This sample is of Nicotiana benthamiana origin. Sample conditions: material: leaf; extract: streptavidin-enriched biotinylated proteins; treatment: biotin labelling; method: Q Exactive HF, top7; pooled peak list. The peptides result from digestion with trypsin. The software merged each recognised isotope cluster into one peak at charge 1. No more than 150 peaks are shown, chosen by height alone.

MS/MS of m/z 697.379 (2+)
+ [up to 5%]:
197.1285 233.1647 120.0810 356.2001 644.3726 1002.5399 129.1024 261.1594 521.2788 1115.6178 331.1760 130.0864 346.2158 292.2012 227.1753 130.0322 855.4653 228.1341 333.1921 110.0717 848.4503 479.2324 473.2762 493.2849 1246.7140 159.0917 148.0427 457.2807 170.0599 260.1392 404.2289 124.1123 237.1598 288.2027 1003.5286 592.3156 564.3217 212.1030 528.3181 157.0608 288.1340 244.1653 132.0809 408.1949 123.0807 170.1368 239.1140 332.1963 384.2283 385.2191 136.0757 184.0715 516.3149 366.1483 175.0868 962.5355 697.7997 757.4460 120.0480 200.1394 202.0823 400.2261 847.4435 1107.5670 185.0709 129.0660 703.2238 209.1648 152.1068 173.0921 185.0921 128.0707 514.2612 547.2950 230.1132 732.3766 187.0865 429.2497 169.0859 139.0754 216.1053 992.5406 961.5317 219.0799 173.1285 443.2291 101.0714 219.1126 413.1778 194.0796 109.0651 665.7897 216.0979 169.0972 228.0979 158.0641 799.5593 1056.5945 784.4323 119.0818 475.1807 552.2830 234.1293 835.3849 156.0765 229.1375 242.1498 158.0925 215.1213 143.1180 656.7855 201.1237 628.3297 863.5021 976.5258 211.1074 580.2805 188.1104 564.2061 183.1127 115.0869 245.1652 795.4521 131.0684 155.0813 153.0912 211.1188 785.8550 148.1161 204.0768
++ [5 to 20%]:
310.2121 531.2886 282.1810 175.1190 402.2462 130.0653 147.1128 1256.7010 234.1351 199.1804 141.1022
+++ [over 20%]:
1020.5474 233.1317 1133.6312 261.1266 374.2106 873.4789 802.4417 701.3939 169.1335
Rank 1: M(ox)ILFATGIENIR (confident)
Modifications: oxidation on M1
Molecular formula: C62H104N16O18S
Calculated mass: 1392.7435 Da
Intensity explained: 81%
Bond coverage: 11 of 11
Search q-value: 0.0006
Order not fixed by the main ion series: none
Annotated peaks: y1 175.12, y2 288.20, y3 402.25, y4 531.29, y5 644.37, y6 701.39, y7 802.44, y8 873.48, y9 1020.55, y10 1133.63, y11 1246.71, b2 261.13, b3 374.21, b4 521.28, b5 592.32, y1-NH3 158.09, y3-NH3 385.22, y4-NH3 514.26, y7-H2O 784.43, y8-H2O 855.47, y9-H2O 1002.54, y9-NH3 1003.53, y10-H2O 1115.62, b2-CH4SO 197.13, b3-CH4SO 310.21, b3-H2O 356.20, b4-CH4SO 457.28, b5-CH4SO 528.32, b7-H2O 732.38, a1 120.05, a2 233.13, a3 346.22, a4 493.28, a5 564.32, AT-H2O internal 155.08, AT internal 173.09, IL-CO internal 199.18, NI-CO internal 200.14, ATG-H2O internal 212.10, FA internal 219.11, IL internal 227.18, NI internal 228.13, ATG internal 230.11, LF-CO internal 233.16, LF internal 261.16, LFA internal 332.20, imm(F) 120.08, NI internal M+1 229.14, a2 M+1 234.14